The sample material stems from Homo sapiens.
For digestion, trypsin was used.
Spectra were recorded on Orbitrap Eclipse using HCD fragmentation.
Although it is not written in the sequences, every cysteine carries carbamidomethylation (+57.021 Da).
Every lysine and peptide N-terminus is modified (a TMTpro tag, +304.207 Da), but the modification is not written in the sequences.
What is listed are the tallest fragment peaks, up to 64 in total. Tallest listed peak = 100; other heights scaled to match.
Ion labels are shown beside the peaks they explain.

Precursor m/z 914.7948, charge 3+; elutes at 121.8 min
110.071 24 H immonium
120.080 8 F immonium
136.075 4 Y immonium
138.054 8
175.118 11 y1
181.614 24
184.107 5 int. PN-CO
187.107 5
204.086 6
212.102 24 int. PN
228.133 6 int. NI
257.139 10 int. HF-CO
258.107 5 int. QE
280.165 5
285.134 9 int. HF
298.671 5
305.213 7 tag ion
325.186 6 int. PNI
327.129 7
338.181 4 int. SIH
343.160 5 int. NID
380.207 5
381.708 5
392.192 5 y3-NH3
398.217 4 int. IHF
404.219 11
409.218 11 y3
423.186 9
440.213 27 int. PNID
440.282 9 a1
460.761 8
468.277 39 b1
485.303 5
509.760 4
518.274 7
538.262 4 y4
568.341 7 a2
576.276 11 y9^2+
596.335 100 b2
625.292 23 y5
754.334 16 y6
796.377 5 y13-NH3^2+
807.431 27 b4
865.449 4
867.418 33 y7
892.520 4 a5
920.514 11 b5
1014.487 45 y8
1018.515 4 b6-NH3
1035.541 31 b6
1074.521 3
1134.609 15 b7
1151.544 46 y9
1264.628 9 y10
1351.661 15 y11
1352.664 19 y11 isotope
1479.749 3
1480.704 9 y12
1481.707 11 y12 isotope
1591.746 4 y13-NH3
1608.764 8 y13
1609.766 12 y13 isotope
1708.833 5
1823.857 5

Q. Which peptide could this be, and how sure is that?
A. {"YQPNIDVQESIHFLESEFSR": "99%"}

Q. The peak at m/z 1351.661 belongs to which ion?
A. The ion at m/z 1351.661 is y11, corresponding to the last 11 residues (SIHFLESEFSR), charge 1+.

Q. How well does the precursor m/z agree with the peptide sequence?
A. By calculation the m/z is 914.7947, which means an error of +0.2 ppm.